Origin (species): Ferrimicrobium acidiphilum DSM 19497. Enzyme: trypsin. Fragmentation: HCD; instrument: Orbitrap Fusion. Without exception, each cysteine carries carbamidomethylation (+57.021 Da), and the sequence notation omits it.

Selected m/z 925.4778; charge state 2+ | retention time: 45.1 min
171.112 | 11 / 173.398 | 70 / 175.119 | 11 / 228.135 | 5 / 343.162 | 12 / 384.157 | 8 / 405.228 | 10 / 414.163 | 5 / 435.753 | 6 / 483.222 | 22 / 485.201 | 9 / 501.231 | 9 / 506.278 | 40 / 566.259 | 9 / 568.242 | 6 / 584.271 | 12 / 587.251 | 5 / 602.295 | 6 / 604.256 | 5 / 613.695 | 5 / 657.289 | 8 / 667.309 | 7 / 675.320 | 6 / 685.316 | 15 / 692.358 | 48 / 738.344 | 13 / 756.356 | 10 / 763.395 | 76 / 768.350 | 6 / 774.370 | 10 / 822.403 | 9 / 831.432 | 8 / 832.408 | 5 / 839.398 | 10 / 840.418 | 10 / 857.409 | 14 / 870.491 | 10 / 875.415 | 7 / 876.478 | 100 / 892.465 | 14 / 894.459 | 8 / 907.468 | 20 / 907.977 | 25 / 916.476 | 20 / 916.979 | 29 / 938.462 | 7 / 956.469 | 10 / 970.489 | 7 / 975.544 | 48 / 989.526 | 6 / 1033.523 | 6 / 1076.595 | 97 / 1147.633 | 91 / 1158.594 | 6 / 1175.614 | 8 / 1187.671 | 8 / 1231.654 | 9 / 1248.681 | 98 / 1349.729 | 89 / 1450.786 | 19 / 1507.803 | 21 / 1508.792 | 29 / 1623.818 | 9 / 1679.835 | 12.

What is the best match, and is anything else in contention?
1. VAGDGTTTATVLAWTMVR: 0.99

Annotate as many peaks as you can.
876.478 [y7+], 1248.681 [y11+], 1076.595 [y9+], 1147.633 [y10+], 1349.729 [y12+], 763.395 [y6+], 975.544 [y8+], 692.358 [y5+], 506.278 [y4+], 916.979 [precursor-NH3++], 483.222 [b6-H2O+], 1507.803 [y14+], 916.476 [precursor-H2O++], 1450.786 [y13+], 685.316 [b8-H2O+], 857.409 [b10-H2O+], 343.162 [b4+], 1679.835 [y16+], 584.271 [b7-H2O+], 171.112 [b2+], 175.119 [y1+], 756.356 [b9-H2O+], 405.228 [y3+], 774.370 [b9+], 840.418 [y16++], 956.469 [b11-H2O+], 501.231 [b6+], 1231.654 [y11-NH3+], 831.432 [y16-H2O++], 875.415 [b10+], 1158.594 [b13+], 228.135 [b3+]

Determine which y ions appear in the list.
y1, y3, y4, y5, y6, y7, y8, y9, y10, y11, y12, y13, y14 and y16.

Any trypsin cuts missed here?
There are none.